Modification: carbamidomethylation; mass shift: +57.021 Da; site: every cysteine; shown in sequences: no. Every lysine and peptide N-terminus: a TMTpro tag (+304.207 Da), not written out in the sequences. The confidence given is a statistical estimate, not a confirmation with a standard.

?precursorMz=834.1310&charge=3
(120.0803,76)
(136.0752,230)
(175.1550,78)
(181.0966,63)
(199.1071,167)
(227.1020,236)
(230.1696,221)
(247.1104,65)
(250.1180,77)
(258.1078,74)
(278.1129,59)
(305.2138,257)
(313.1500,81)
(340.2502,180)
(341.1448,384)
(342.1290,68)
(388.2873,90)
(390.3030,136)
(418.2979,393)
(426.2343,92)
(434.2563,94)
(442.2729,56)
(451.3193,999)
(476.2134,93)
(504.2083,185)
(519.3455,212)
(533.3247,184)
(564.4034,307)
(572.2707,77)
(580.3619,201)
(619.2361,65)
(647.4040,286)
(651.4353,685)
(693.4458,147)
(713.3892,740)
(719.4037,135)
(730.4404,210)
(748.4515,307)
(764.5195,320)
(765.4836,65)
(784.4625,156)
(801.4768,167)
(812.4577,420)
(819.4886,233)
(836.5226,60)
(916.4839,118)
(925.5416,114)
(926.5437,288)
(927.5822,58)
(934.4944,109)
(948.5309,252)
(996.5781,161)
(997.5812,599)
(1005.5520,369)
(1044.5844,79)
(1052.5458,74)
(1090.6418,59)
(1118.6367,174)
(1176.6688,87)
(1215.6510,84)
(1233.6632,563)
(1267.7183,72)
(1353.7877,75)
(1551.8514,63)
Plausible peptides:
* ITQTAEGLDPENYLSIK (confident)
Monoisotopic mass: 2499.3718 Da | Explained intensity: 59% | Bond coverage: 14 of 16 | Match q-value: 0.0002 | Order not fixed by the main ion series: P10-N12
Peaks accounted for:
136.0752  imm(Y)
199.1071  int(PE-CO)
227.1020  int(PE)
250.1180  int(NY-CO)
258.1078  int(AEG)
278.1129  int(NY)
305.2138  cleaved tag
341.1448  int(PEN)
342.1290  int(DPE)
390.3030  a1
418.2979  b1
451.3193  y1
504.2083  int(PENY)
519.3455  b2
564.4034  y2
647.4040  b3
651.4353  y3
730.4404  b4-H2O
748.4515  b4
764.5195  y4
801.4768  b5-H2O
819.4886  b5
927.5822  y5
948.5309  b6
1005.5520  b7
1090.6418  a8
1118.6367  b8
1215.6510  b9-H2O
1233.6632  b9
1267.7183  y8
Likely also present: GHVDVLAPTVQELAALEK (3+, m/z 833.49): y2 580.3619, y3 693.4458, b4 713.3892, b5 812.4577, b6 925.5416, b7 996.5781

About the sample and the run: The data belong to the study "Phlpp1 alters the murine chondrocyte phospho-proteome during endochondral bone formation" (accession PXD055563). The sample was prepared from Mus musculus. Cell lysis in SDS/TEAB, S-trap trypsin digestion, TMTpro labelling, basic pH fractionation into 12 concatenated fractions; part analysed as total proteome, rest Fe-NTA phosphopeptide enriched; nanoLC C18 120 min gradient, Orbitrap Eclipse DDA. Recorded for this sample: material: chondrocytes; extract: total protein (unenriched); fraction: 04. Protease: trypsin.